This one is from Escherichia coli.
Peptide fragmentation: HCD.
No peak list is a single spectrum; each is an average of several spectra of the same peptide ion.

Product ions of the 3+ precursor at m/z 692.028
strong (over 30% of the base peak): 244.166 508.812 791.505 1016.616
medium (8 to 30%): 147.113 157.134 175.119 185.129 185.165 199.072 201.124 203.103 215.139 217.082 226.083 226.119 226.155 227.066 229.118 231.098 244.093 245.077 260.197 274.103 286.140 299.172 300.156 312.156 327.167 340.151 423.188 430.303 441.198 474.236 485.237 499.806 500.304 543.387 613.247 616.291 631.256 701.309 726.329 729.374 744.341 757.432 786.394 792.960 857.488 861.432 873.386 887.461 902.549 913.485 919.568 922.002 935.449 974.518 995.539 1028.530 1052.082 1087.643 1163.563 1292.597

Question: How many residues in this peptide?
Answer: Its length is 19 residues.

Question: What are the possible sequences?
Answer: EDITDGLENAPQTFIGLLK, 0.99

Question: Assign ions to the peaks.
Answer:
m/z 147.113: y1
m/z 201.124: internal DI-28
m/z 215.139: internal IT
m/z 217.082: a2
m/z 226.083: internal EN-18
m/z 226.119: internal PQ
m/z 227.066: b2-18
m/z 229.118: internal DI
m/z 244.093: internal EN
m/z 245.077: b2
m/z 260.197: y2
m/z 274.103: internal TDG
m/z 286.140: internal DGL
m/z 300.156: internal GLE
m/z 327.167: internal PQT
m/z 340.151: b3-18
m/z 430.303: y4
m/z 441.198: b4-18
m/z 474.236: internal PQTF
m/z 499.806: y9-18^2
m/z 500.304: y9-17^2
m/z 508.812: y9^2
m/z 543.387: y5
m/z 613.247: b6-18
m/z 631.256: b6
m/z 726.329: b7-18
m/z 744.341: b7
m/z 791.505: y7
m/z 873.386: b8
m/z 919.568: y8
m/z 1016.616: y9
m/z 1087.643: y10

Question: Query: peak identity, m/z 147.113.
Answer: m/z 147.113 represents y1, namely the last residue (K), charge 1+.

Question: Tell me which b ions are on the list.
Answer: b2, b6, b7 and b8.